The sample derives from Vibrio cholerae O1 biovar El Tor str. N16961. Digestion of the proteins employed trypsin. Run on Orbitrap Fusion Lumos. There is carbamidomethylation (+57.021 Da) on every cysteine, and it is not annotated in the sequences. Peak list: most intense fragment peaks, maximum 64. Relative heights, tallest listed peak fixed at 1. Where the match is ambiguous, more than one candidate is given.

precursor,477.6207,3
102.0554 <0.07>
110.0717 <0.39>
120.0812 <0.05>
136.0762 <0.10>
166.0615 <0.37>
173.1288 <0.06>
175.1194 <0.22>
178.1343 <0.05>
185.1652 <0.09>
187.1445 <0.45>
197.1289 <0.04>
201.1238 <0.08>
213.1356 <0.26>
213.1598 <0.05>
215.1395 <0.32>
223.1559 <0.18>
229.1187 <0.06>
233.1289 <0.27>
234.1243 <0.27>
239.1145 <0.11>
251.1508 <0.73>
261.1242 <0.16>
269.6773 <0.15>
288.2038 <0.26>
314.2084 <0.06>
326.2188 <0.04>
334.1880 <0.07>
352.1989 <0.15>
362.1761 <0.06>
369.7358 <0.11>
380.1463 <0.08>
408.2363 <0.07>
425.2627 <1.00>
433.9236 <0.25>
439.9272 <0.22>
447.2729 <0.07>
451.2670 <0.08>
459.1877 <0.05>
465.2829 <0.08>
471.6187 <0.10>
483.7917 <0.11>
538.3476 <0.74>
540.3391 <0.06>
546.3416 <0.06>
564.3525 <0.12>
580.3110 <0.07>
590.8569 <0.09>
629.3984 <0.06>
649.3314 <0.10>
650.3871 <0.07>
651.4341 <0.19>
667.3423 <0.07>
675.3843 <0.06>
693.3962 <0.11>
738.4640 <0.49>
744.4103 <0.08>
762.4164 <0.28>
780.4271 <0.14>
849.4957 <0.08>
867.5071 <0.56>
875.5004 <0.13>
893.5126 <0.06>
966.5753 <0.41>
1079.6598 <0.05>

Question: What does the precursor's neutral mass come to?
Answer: From (m/z − 1.00728) × 3 we get 1429.840 Da.

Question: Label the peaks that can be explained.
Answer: 175.1194 (y1 +R), 288.2038 (y2 +L), 425.2627 (y3 +H), 213.1356 (y3²⁺), 538.3476 (y4 +I), 269.6773 (y4²⁺), 651.4341 (y5 +L), 326.2188 (y5²⁺), 738.4640 (y6 +S), 369.7358 (y6²⁺), 867.5071 (y7 +E), 966.5753 (y8 +V), 483.7917 (y8²⁺), 1079.6598 (y9 +L), 540.3391 (y9²⁺), 590.8569 (y10²⁺ +T), 439.9272 (y11³⁺ +H), 251.1508 (b2 +IH), 352.1989 (b3 +T), 465.2829 (b4 +L), 564.3525 (b5 +V), 693.3962 (b6 +E), 780.4271 (b7 +S), 893.5126 (b8 +L), 408.2363 (y3-NH3), 849.4957 (y7-H2O), 650.3871 (y11-H2O²⁺), 334.1880 (b3-H2O), 447.2729 (b4-H2O), 546.3416 (b5-H2O), 675.3843 (b6-H2O), 762.4164 (b7-H2O), 875.5004 (b8-H2O), 223.1559 (a2), 471.6187 (p-H2O³⁺), 173.1288 (internal SL-CO), 185.1652 (internal LV-CO), 187.1445 (internal TL-CO), 197.1289 (internal TL-H2O), 201.1238 (internal SL), 213.1598 (internal LV), 215.1395 (internal TL), 229.1187 (internal VE), 239.1145 (internal HT), 314.2084 (internal TLV), 451.2670 (internal HTLV), 102.0554 (E immonium), 110.0717 (H immonium)

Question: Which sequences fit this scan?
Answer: IHTLVESLIHLR
Conf.: 0.99